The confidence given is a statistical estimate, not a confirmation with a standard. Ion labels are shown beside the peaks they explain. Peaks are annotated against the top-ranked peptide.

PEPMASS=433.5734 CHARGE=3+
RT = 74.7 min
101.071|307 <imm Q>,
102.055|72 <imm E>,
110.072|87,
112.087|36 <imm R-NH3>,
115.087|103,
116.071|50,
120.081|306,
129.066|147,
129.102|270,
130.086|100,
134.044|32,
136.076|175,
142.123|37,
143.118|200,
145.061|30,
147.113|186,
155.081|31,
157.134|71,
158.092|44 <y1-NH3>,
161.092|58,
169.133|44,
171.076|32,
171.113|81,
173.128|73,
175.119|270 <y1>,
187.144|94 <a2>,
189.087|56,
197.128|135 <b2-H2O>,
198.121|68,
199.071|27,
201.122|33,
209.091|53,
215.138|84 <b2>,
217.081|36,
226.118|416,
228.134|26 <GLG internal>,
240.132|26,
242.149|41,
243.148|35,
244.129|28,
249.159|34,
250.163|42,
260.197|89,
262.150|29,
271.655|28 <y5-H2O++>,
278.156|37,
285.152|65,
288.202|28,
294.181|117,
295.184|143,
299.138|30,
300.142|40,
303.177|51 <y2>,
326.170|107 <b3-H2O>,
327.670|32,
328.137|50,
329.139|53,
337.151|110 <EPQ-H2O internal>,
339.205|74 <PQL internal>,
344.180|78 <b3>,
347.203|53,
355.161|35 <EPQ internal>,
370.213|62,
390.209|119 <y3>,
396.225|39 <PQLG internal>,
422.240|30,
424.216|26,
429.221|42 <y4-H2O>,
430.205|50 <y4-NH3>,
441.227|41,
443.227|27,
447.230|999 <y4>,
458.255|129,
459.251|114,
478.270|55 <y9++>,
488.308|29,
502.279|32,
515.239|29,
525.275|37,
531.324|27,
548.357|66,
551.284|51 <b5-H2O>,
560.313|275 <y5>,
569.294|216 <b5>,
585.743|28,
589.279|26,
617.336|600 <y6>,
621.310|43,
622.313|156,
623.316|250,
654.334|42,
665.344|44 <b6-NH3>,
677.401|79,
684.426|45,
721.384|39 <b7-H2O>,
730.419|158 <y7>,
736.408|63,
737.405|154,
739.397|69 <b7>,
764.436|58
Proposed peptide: LTEPQLGLGSQR [very strong]
Formula: C55H95N17O19
Monoisotopic mass: 1297.6990 Da
Bonds covered: 9 of 11
Protein match: Stromal interaction molecule 1 (Stim1, P70302)
Location: 503-514
Protein's organism: Mus musculus

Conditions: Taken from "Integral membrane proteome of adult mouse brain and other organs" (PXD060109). Species: Mus musculus. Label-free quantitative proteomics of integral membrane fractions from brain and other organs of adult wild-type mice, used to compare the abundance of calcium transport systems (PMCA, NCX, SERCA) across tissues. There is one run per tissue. Sample conditions: genotype: wild type; material: skeletal muscle; extract: integral membrane fraction (carbonate-extracted); time: adult. Digestion protease: trypsin.